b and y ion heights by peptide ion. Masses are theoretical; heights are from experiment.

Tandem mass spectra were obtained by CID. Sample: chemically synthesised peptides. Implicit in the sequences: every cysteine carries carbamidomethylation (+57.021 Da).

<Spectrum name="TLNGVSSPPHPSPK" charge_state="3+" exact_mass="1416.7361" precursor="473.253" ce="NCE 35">
<mz_array>1032.547 933.479 853.441 846.447 759.415 756.389 662.362 659.336 636.323 587.796 572.304 565.309 545.288 516.777 495.754 485.272 467.243 428.250 423.727 386.203 380.211 331.685 331.198 329.182 283.158 244.166 215.139 214.629 166.102 147.113</mz_array>
<intensity_array>1 16 1 5 21 1 7 6 1 1 3 2 69 31 1 9 60 13 33 9 100 2 1 8 2 3 72 2 1 1</intensity_array>
<ion>"y10" "y9" "b9" "y8" "y7" "b8" "y6" "b7" "b13++" "b12++" "b6" "y5" "y11++" "y10++" "b10++" "b5" "y9++" "y4" "y8++" "b4" "y7++" "y6++" "y3" "b3" "y5++" "y2" "b2" "y4++" "y3++" "y1"</ion>
</Spectrum>

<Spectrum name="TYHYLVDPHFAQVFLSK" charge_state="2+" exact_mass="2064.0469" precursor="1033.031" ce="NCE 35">
<mz_array>1831.917 1800.943 1718.833 1663.884 1571.764 1500.821 1472.696 1387.737 1344.637 1288.668 1273.600 1173.641 1126.532 1076.589 989.473 982.507 959.978 939.530 916.462 900.975 892.420 859.920 832.446 792.461 786.386 777.393 736.852 721.424 694.372 678.325 637.304 593.366 587.324 565.241 563.769 495.240 494.297 470.269 402.177 347.229</mz_array>
<intensity_array>1 1 2 5 5 11 2 15 2 27 3 100 2 3 4 2 8 4 9 24 72 6 4 5 4 23 1 2 1 18 1 3 1 11 1 1 4 1 9 1</intensity_array>
<ion>"b15" "y15" "b14" "y14" "b13" "y13" "b12" "y12" "b11" "y11" "b10" "y10" "b9" "y9" "b8" "y16++" "b16++" "y8" "b15++" "y15++" "b7" "b14++" "y14++" "y7" "b13++" "b6" "b12++" "y6" "y12++" "b5" "b10++" "y5" "y10++" "b4" "b9++" "b8++" "y4" "y8++" "b3" "y3"</ion>
</Spectrum>

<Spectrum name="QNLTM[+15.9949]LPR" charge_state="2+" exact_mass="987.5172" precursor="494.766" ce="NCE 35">
<mz_array>860.466 814.413 746.423 717.360 633.339 604.276 532.291 457.241 430.737 385.256 373.715 356.193 317.173 272.172 266.649 243.109 175.119</mz_array>
<intensity_array>3 1 24 5 60 4 36 3 1 81 11 11 9 100 1 11 6</intensity_array>
<ion>"y7" "b7" "y6" "b6" "y5" "b5" "y4" "b4" "y7++" "y3" "y6++" "b3" "y5++" "y2" "y4++" "b2" "y1"</ion>
</Spectrum>

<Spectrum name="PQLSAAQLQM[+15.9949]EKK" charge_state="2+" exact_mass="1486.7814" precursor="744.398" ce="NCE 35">
<mz_array>1390.736 1341.683 1262.677 1213.588 1149.593 1084.546 1062.561 991.524 937.510 920.487 809.452 792.428 696.367 679.344 671.345 631.842 575.300 568.309 551.286 497.272 496.266 460.747 426.235 404.250 339.203 275.208 226.119</mz_array>
<intensity_array>1 16 76 43 100 7 47 79 22 54 21 59 63 44 3 56 6 26 41 12 2 2 17 6 45 17 42</intensity_array>
<ion>"y12" "b12" "y11" "b11" "y10" "b10" "y9" "y8" "b9" "y7" "b8" "y6" "b7" "y5" "b12++" "y11++" "y10++" "b6" "y4" "b5" "y8++" "y7++" "b4" "y3" "b3" "y2" "b2"</ion>
</Spectrum>

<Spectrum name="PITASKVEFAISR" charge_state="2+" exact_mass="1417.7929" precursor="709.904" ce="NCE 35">
<mz_array>1321.747 1244.688 1208.663 1157.656 1107.616 1044.572 1036.579 973.535 949.547 826.467 821.452 722.383 697.424 661.377 604.835 598.356 593.341 579.332 554.311 518.793 487.271 475.277 470.261 446.272 411.229 383.229 375.235 349.216 312.192 262.151 211.144</mz_array>
<intensity_array>1 7 31 6 23 6 38 6 29 12 78 42 14 20 100 23 26 6 7 9 6 4 11 10 2 8 6 1 12 6 2</intensity_array>
<ion>"y12" "b12" "y11" "b11" "y10" "b10" "y9" "b9" "y8" "b8" "y7" "y6" "b7" "y12++" "y11++" "b6" "y5" "b11++" "y10++" "y9++" "b9++" "y8++" "b5" "y4" "y7++" "b4" "y3" "b7++" "b3" "y2" "b2"</ion>
</Spectrum>

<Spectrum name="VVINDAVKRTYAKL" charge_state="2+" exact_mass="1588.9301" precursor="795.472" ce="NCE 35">
<mz_array>1490.869 1458.843 1391.801 1330.748 1278.716 1259.711 1164.674 1096.647 1049.647 995.600 978.609 879.541 839.499 751.446 745.938 729.925 711.404 696.404 665.878 639.862 630.359 612.335 595.345 582.840 541.298 525.327 498.303 494.297 489.808 440.274 426.271 420.253 331.234 312.228 260.197</mz_array>
<intensity_array>1 1 3 8 6 6 5 2 17 4 7 11 1 13 6 100 2 25 3 7 1 2 5 1 3 3 1 1 1 1 1 1 2 1 2</intensity_array>
<ion>"y13" "b13" "y12" "b12" "y11" "b11" "y10" "b10" "y9" "b9" "y8" "y7" "b8" "y6" "y13++" "b13++" "b7" "y12++" "b12++" "y11++" "b11++" "b6" "y5" "y10++" "b5" "y9++" "b9++" "y4" "y8++" "y7++" "b4" "b8++" "y3" "b3" "y2"</ion>
</Spectrum>

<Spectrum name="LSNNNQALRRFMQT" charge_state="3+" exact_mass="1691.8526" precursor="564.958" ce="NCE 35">
<mz_array>1150.615 1022.556 1011.533 951.519 855.432 838.435 790.392 787.404 746.875 742.348 723.375 689.854 682.334 671.311 657.855 632.833 584.321 575.811 543.252 511.782 506.270 476.263 429.209 419.721 379.165 315.166 248.124 201.123</mz_array>
<intensity_array>1 1 1 1 2 1 75 18 100 1 4 16 1 1 1 7 1 3 3 2 11 2 1 2 1 1 1 3</intensity_array>
<ion>"y9" "y8" "b9" "y7" "b8" "y6" "y13++" "b13++" "y12++" "b7" "b12++" "y11++" "y5" "b6" "b11++" "y10++" "b10++" "y9++" "b5" "y8++" "b9++" "y7++" "b4" "y6++" "y3" "b3" "y2" "b2"</ion>
</Spectrum>

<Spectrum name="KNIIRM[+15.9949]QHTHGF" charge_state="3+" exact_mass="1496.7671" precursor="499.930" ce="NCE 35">
<mz_array>1255.636 1142.552 1138.615 1037.567 1029.468 900.508 873.367 772.450 726.332 685.343 666.851 638.341 628.322 598.273 571.780 569.811 519.287 515.238 469.313 461.214 437.187 386.729 360.167 356.229 313.211 299.640 243.145 235.160 231.111 223.108 166.086</mz_array>
<intensity_array>1 1 1 1 1 1 1 1 1 100 3 21 19 2 8 5 5 3 1 5 1 1 5 1 1 1 1 1 1 7 2</intensity_array>
<ion>"y10" "y9" "b9" "b8" "y8" "b7" "y7" "b6" "y6" "y11++" "b11++" "b10++" "y10++" "y5" "y9++" "b9++" "b8++" "y8++" "b4" "y4" "y7++" "b6++" "y3" "b3" "b5++" "y5++" "b2" "b4++" "y4++" "y2" "y1"</ion>
</Spectrum>

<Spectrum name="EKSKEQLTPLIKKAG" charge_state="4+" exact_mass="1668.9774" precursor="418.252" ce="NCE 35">
<mz_array>1068.678 940.619 843.457 827.535 762.461 726.487 706.927 663.411 634.366 629.434 602.314 599.364 577.824 534.842 532.322 521.282 516.350 514.319 508.643 473.272 471.621 470.813 465.945 442.610 423.247 422.232 403.266 399.912 385.552 365.690 363.747 356.897 347.857 345.177 315.506 315.221 314.211 301.661 276.516 275.171 258.679 244.129 237.140 210.483 202.137 173.092 172.788 158.429 147.076</mz_array>
<intensity_array>1 1 1 1 1 8 1 1 1 3 1 7 2 6 1 2 27 3 2 2 100 11 13 11 1 1 51 17 1 1 32 2 2 3 1 1 1 2 1 11 7 1 1 1 1 1 1 1 1</intensity_array>
<ion>"y10" "y9" "b7" "y8" "b13++" "y7" "y13++" "y12++" "b11++" "y6" "b5" "y11++" "b10++" "y10++" "b14+++" "b9++" "y5" "y14+++" "b13+++" "b4" "y13+++" "y9++" "b12+++" "y12+++" "b11+++" "b7++" "y4" "y11+++" "b10+++" "b6++" "y7++" "y10+++" "b9+++" "b3" "b8+++" "y6++" "y9+++" "b5++" "y8+++" "y3" "y5++" "b6+++" "b4++" "y6+++" "y4++" "b3++" "y5+++" "b4+++" "y2"</ion>
</Spectrum>

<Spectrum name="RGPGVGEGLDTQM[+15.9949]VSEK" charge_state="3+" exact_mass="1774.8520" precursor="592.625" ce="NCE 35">
<mz_array>1252.573 1167.575 1123.530 1066.509 1039.517 953.424 938.469 838.398 823.442 815.380 810.383 781.872 750.859 737.350 733.346 710.358 707.343 704.835 657.809 655.301 653.337 626.790 609.291 584.291 562.269 533.758 524.294 520.262 477.216 469.738 467.272 462.256 419.702 412.225 369.179 368.204 363.187 355.683 327.172 311.183 305.149 276.155 262.651 234.140 214.130</mz_array>
<intensity_array>1 1 1 2 1 37 8 20 26 42 1 1 33 17 2 33 100 1 22 6 16 2 20 21 9 7 9 30 21 24 13 17 13 41 3 1 50 10 4 1 1 6 1 1 1</intensity_array>
<ion>"y11" "b12" "y10" "y9" "b11" "y8" "b10" "y7" "b9" "b16++" "y16++" "y15++" "b15++" "y6" "y14++" "b8" "b14++" "y13++" "b13++" "y12++" "b7" "y11++" "y5" "b12++" "y10++" "y9++" "b6" "b11++" "y8++" "b10++" "b5" "y4" "y7++" "b9++" "y6++" "b4" "y3" "b8++" "b7++" "b3" "y5++" "y2" "b6++" "b5++" "b2"</ion>
</Spectrum>

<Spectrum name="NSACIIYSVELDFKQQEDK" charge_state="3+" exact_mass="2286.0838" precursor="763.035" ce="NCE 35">
<mz_array>1741.864 1378.685 1365.635 1250.609 1150.574 1137.525 1087.028 1043.512 1037.490 1013.483 1008.482 927.978 922.463 909.413 871.436 822.381 814.894 775.394 733.362 689.846 659.318 647.299 640.312 575.791 546.234 519.249 519.241 461.735 433.150 391.182 388.201 324.153 273.119 262.140 260.124</mz_array>
<intensity_array>1 1 1 1 1 1 3 83 3 4 100 54 2 2 60 2 39 1 15 4 3 2 3 2 3 2 2 2 3 1 1 1 3 1 1</intensity_array>
<ion>"y14" "y11" "b12" "b11" "y9" "b10" "y18++" "y17++" "y8" "b17++" "b9" "y15++" "y7" "b8" "y14++" "b7" "y13++" "y6" "y12++" "y11++" "b6" "y5" "y10++" "y9++" "b5" "y8++" "y4" "y7++" "b4" "y3" "y6++" "y5++" "b3" "y2" "y4++"</ion>
</Spectrum>

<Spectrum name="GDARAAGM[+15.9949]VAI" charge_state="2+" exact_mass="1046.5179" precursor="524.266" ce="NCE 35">
<mz_array>990.504 916.431 875.477 845.393 804.440 746.325 648.339 599.290 577.301 542.268 506.264 495.755 471.231 458.719 449.243 438.242 423.200 400.194 373.666 302.207 300.148 244.093 236.119 203.139 173.056</mz_array>
<intensity_array>1 5 1 17 1 6 1 1 1 4 17 3 6 100 10 1 21 2 2 2 1 1 1 6 1</intensity_array>
<ion>"y10" "b10" "y9" "b9" "y8" "b8" "y7" "b7" "y6" "b6" "y5" "y10++" "b5" "b10++" "y4" "y9++" "b9++" "b4" "b8++" "y3" "b7++" "b3" "b5++" "y2" "b2"</ion>
</Spectrum>

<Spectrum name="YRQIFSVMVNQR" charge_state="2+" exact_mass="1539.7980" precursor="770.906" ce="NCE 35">
<mz_array>1377.742 1366.694 1238.635 1221.641 1124.592 1093.582 1025.524 980.498 894.483 833.430 795.415 746.398 708.383 689.375 683.850 647.329 619.821 611.324 561.314 547.295 516.289 513.266 490.753 448.230 447.745 417.220 417.219 398.211 320.172 303.178</mz_array>
<intensity_array>1 28 27 99 52 48 48 100 42 68 9 36 28 18 7 45 4 4 10 2 22 6 3 12 3 16 16 2 34 52</intensity_array>
<ion>"y11" "b11" "b10" "y10" "b9" "y9" "b8" "y8" "b7" "y7" "b6" "y6" "b5" "y11++" "b11++" "y5" "b10++" "y10++" "b4" "y9++" "y4" "b8++" "y8++" "b3" "b7++" "y3" "y7++" "b6++" "b2" "y2"</ion>
</Spectrum>